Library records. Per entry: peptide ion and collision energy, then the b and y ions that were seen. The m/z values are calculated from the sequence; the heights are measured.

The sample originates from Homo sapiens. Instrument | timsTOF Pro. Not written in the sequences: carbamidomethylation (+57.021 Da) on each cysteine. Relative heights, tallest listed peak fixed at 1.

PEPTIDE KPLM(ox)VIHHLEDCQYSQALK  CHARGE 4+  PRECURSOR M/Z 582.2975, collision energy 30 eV
ion 331.234: 0.690 y3
ion 459.293: 0.620 y4
ion 486.776: 0.907 b8 2+
ion 543.318: 0.783 b9 2+
ion 546.325: 0.698 y5
ion 585.343: 0.690 b5
ion 607.839: 0.589 b10 2+
ion 665.353: 0.907 b11 2+
ion 677.819: 0.984 y11 2+
ion 709.388: 0.582 y6
ion 745.368: 0.504 b12 2+
ion 746.348: 0.760 y12 2+
ion 809.397: 0.775 b13 2+
ion 835.486: 0.341 b7
ion 837.446: 1.000 y7
ion 934.445: 0.426 b15 2+
ion 972.545: 0.589 b8

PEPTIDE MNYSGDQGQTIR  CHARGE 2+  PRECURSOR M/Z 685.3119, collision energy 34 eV
ion 246.091: 0.288 b2
ion 409.154: 0.158 b3
ion 496.186: 0.153 b4
ion 574.331: 0.146 y5
ion 702.389: 0.199 y6
ion 796.293: 0.196 b7
ion 817.416: 0.160 y7
ion 853.315: 0.075 b8
ion 874.438: 0.151 y8
ion 961.470: 1.000 y9
ion 981.373: 0.105 b9
ion 1082.421: 0.187 b10
ion 1124.533: 0.228 y10

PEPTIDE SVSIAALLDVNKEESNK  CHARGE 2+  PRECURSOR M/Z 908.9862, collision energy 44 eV
ion 458.261: 0.516 b5
ion 477.230: 0.571 y4
ion 529.298: 0.751 b6
ion 606.273: 1.000 y5
ion 642.382: 0.329 b7
ion 755.466: 0.217 b8
ion 848.411: 0.652 y7
ion 947.479: 0.224 y8
ion 1062.506: 0.404 y9
ion 1175.590: 0.596 y10
ion 1288.674: 0.379 y11
ion 1359.711: 0.379 y12
ion 1430.749: 0.404 y13

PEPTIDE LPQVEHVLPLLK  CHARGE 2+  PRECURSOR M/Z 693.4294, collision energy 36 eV
ion 260.197: 0.412 y2
ion 470.334: 0.662 y4
ion 567.314: 0.324 b5
ion 583.418: 0.493 y5
ion 682.486: 0.473 y6
ion 803.441: 1.000 b7
ion 948.588: 0.493 y8
ion 1047.656: 0.466 y9
ion 1126.662: 0.406 b10

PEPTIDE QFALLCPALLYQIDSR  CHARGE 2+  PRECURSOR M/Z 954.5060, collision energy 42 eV
ion 262.151: 1.000 y2
ion 276.134: 0.831 b2
ion 347.171: 0.907 b3
ion 377.178: 0.551 y3
ion 460.255: 0.771 b4
ion 490.262: 0.610 y4
ion 573.340: 0.602 b5
ion 618.321: 0.712 y5
ion 733.370: 0.898 b6
ion 781.384: 0.398 y6
ion 894.468: 0.754 y7
ion 1007.552: 0.568 y8
ion 1175.642: 0.712 y10
ion 1335.673: 0.483 y11
ion 1448.757: 0.076 y12
ion 1632.878: 0.398 y14

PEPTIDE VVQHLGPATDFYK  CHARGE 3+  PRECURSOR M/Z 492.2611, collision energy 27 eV
ion 229.126: 0.417 y3 2+
ion 457.245: 0.708 y3
ion 572.271: 0.725 y4
ion 673.319: 1.000 y5
ion 744.356: 0.642 y6
ion 802.457: 0.650 b8
ion 841.409: 0.508 y7
ion 898.430: 0.542 y8
ion 1011.515: 0.667 y9

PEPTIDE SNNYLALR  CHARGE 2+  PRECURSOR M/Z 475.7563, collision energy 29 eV
ion 288.203: 0.981 y2
ion 359.240: 0.951 y3
ion 472.324: 0.638 y4
ion 635.388: 1.000 y5
ion 749.430: 0.650 y6